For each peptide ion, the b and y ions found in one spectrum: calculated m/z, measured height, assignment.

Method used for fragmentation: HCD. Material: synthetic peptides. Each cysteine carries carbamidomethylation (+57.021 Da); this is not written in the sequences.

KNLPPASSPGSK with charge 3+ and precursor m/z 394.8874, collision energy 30
147.113, 7 y1
194.613, 13 y4++
227.145, 11 b4++
234.145, 14 y2
275.671, 3 b5++
291.166, 16 y3
356.229, 65 b3
388.219, 100 y4
453.282, 81 b4
475.251, 22 y5
475.259, 22 b10++
562.283, 51 y6
621.372, 12 b6
633.320, 27 y7
730.373, 15 y8

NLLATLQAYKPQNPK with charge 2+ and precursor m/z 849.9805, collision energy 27
147.113, 10 y1
228.134, 54 b2
244.166, 43 y2
341.218, 61 b3
358.208, 13 y3
412.255, 24 b4
486.267, 3 y4
513.303, 19 b5
537.291, 3 y9++
583.320, 100 y5
593.833, 7 y10++
626.387, 11 b6
644.356, 25 y11++
679.875, 30 y12++
711.415, 29 y6
728.401, 2 b13++
736.417, 55 y13++
754.446, 8 b7
792.959, 6 y14++
825.483, 16 b8
874.478, 45 y7
945.515, 58 y8
988.546, 11 b9
1073.574, 58 y9
1116.641, 3 b10
1186.658, 34 y10
1287.706, 37 y11
1341.753, 9 b12
1358.743, 51 y12
1455.795, 16 b13
1471.827, 14 y13

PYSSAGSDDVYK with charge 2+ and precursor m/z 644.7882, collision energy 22
147.113, 15 y1
261.123, 77 b2
310.176, 10 y2
348.155, 33 b3
409.245, 7 y3
435.187, 9 b4
506.225, 16 b5
524.271, 8 y4
596.262, 13 y11++
639.298, 33 y5
726.330, 14 y6
765.305, 6 b8
783.352, 47 y7
854.389, 23 y8
880.332, 7 b9
941.421, 27 y9
1028.453, 100 y10
1191.516, 20 y11

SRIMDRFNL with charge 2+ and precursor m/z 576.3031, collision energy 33
132.102, 11 y1
244.140, 33 b2
380.200, 45 b6++
488.265, 15 b4
510.756, 34 b8++
532.787, 8 y8++
549.314, 73 y4
603.292, 99 b5
664.341, 17 y5
795.382, 83 y6
908.466, 100 y7

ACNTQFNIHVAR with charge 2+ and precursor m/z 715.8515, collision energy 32
175.119, 51 y1
232.075, 60 b2
246.156, 38 y2
345.224, 33 y3
346.118, 7 b3
447.166, 20 b4
482.283, 67 y4
595.367, 21 y5
709.410, 69 y6
856.479, 100 y7
984.537, 75 y8
1085.585, 54 y9
1199.628, 58 y10

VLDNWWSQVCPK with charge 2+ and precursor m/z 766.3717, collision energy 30
147.113, 4 y1
213.160, 22 b2
244.166, 36 y2
328.187, 12 b3
404.196, 44 y3
442.230, 10 b4
503.265, 15 y4
545.761, 2 y8++
628.309, 13 b5
631.323, 13 y5
716.838, 1 y11++
718.355, 79 y6
814.388, 2 b6
901.420, 1 b7
904.435, 100 y7
1029.479, 2 b8
1090.514, 26 y8
1128.547, 2 b9
1204.557, 15 y9
1288.578, 1 b10
1319.584, 38 y10
1385.631, 1 b11
1432.668, 2 y11

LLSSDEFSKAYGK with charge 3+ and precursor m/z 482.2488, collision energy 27
147.113, 3 y1
204.134, 6 y2
227.175, 12 b2
314.207, 1 b3
327.184, 1 y6++
367.198, 3 y3
400.719, 1 y7++
438.235, 4 y4
465.240, 3 y8++
516.266, 1 b5
522.753, 8 y9++
566.269, 11 y10++
609.786, 100 y11++
653.362, 7 y6
666.328, 20 y12++
800.430, 6 y7
929.473, 3 y8
1044.500, 3 y9
1131.532, 1 y10
1218.564, 1 y11